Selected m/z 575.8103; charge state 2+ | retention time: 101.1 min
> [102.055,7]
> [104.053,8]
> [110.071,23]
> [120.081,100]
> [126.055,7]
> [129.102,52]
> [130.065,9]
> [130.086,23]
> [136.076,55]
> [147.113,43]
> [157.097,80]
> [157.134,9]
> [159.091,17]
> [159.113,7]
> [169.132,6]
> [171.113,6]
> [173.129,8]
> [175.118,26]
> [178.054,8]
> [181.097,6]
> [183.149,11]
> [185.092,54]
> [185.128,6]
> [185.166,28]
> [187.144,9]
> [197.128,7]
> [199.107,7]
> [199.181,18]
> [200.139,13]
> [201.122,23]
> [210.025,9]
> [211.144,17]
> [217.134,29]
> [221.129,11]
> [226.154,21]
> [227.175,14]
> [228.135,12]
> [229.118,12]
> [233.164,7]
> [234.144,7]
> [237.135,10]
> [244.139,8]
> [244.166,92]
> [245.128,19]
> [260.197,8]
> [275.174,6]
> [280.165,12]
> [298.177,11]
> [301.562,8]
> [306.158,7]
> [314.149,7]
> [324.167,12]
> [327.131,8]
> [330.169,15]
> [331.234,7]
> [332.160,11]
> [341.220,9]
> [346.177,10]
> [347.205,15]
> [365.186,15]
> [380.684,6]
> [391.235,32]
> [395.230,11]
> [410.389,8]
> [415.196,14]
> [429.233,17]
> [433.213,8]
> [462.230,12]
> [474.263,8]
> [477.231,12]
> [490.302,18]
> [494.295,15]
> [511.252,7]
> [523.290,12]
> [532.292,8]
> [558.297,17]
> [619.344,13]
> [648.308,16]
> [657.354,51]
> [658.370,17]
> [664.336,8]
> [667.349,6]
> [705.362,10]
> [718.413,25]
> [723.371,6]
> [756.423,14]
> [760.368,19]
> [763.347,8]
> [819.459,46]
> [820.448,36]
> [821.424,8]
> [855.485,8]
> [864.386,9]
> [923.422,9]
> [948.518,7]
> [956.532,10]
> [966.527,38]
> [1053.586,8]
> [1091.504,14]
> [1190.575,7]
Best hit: SPFTVEVFPK 99%
Elemental formula: C56H83N11O15
Precursor mass error: -0.8 ppm
Share of listed intensity explained: 44%
Source protein: Uncharacterized protein (DPMN_118122, A0A9D4JN80)
Location: 817-826
Neutral mass: 1149.606 Da
Order not shown by the fragments: none
Peaks accounted for: 147.113 [y1] | 244.166 [y2] | 391.235 [y3] | 490.302 [y4] | 619.344 [y5] | 718.413 [y6] | 819.459 [y7] | 966.527 [y8] | 532.292 [y9²⁺] | 185.092 [b2] | 332.160 [b3] | 433.213 [b4] | 129.102 [y1-H2O] | 130.086 [y1-NH3] | 226.154 [y2-H2O] | 948.518 [y8-H2O] | 523.290 [y9-H2O²⁺] | 314.149 [b3-H2O] | 415.196 [b4-H2O] | 157.097 [a2] | 346.177 [internal PFT] | 429.233 [internal TVEV] | 477.231 [internal FTVE] | 102.055 [E immonium] | 120.081 [F immonium]

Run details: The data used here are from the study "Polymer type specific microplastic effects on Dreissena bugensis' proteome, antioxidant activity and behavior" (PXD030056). The sample material stems from Dreissena rostriformis bugensis. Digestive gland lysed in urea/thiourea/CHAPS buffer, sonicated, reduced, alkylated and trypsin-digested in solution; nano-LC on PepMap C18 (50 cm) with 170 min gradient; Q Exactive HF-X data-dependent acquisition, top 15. Sample details: material: digestive gland. Protein cleavage by trypsin. Mass spectrometer used: Q Exactive HF-X.